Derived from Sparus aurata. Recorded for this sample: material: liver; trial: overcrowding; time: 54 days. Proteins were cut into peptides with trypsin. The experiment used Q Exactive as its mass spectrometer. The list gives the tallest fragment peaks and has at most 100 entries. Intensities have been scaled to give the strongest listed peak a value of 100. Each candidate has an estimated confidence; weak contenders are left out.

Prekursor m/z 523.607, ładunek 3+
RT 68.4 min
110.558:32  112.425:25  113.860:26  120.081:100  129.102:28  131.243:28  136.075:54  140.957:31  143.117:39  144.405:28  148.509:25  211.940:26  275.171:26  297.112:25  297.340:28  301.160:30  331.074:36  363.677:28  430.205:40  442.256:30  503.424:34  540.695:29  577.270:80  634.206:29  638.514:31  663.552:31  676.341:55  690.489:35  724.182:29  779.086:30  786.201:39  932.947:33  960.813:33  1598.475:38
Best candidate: GRSEFVQEITFQK
Confidence in the match: 90%
Elemental formula: C70H109N19O22 | Theoretical neutral mass: 1567.7995 Da | Source protein: Glycogen debranching enzyme (AGL, A0A671UFB2) | Precursor neutral mass: 1567.799 Da | Residues whose order the peaks leave open: G1-S3, Q7-F11, Q12-K13
Labelled peaks: immonium F 120.081, b5 577.270, b6 676.341, b4 430.205, b3 301.160, y1-H2O 129.102, y2 275.171